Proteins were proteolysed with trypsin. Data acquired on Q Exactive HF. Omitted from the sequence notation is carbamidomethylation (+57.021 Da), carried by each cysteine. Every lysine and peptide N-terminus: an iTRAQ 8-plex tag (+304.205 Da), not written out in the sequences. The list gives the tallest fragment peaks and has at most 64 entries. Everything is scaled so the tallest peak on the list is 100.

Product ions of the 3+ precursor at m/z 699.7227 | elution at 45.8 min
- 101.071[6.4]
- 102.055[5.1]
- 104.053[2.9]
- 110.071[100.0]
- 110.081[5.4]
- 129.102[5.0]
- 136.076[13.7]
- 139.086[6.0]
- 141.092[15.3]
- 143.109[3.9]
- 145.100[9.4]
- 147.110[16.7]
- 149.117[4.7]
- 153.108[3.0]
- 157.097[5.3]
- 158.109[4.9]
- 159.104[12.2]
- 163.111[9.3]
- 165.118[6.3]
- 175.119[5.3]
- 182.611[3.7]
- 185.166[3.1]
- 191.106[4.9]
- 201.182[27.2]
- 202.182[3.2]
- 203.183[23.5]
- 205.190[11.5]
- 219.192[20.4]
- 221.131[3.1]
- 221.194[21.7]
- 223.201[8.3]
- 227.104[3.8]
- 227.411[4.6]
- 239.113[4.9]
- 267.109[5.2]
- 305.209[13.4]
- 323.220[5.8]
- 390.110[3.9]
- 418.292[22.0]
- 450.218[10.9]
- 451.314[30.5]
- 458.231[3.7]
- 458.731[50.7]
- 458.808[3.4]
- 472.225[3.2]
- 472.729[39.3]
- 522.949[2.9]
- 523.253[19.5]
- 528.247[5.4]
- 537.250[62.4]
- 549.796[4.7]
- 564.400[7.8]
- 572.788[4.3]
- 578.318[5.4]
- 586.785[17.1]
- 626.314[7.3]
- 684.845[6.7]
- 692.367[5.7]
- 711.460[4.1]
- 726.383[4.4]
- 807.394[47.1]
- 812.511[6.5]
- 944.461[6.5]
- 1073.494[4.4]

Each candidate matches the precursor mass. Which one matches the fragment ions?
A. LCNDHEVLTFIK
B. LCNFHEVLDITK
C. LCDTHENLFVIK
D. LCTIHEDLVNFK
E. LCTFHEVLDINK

A

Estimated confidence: 0.99
Explained peaks: 451.31: y1, 564.40: y2, 711.46: y3, 812.51: y4, 418.29: b1, 578.32: b2, 692.37: b3, 807.39: b4, 944.46: b5, 472.73: b5^2+, 1073.49: b6, 537.25: b6^2+, 586.79: b7^2+, 528.25: b6-H2O^2+, 684.85: b9-H2O^2+, 239.11: int. HE-CO, 267.11: int. HE, 102.06: Imm-E, 110.07: Imm-H, 305.21: whole tag